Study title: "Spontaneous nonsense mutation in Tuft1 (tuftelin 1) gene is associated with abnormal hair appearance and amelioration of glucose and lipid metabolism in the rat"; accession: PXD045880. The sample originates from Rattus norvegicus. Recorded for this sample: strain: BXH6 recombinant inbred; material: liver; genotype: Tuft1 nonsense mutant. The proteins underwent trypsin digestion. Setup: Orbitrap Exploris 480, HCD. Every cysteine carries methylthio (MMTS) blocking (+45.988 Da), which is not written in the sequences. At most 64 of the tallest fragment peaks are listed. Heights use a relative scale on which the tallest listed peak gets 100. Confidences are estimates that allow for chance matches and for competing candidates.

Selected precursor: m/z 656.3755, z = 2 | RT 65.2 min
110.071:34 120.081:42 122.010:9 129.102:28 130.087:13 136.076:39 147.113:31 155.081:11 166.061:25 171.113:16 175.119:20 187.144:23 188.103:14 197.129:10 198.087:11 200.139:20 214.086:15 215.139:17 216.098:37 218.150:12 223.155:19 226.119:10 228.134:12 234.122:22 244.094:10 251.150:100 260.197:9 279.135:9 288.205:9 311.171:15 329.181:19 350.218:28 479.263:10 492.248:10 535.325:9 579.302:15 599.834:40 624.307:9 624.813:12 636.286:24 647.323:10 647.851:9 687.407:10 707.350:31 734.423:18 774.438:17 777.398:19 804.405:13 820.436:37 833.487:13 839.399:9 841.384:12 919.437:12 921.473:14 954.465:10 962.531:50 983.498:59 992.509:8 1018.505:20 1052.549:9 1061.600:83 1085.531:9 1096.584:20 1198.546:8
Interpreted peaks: 110.07 = Imm-H, 120.08 = Imm-F, 129.10 = y1-H2O, 130.09 = y1-NH3, 147.11 = y1, 223.16 = a2, 251.15 = b2, 260.20 = y2, 350.22 = b3, 479.26 = b4, 535.33 = y4, 599.83 = y10 2+, 734.42 = y6, 833.49 = y7, 962.53 = y8, 1052.55 = b9, 1061.60 = y9
Hits:
#1 LHVEVAQFQLK | very high, 99%
PTMs: none
Formula: C61H98N16O16
Calculated monoisotopic mass: 1310.7347 Da
Precursor error: +1.4 ppm
Matched intensity: 41%
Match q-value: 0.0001
Source protein: 17S U2 SnRNP complex component HTATSF1 (Htatsf1, A6KSQ2)
Taxon: Rattus norvegicus
Observed mass: 1310.736 Da
Residues the ladder does not order: A6-Q7, F8-Q9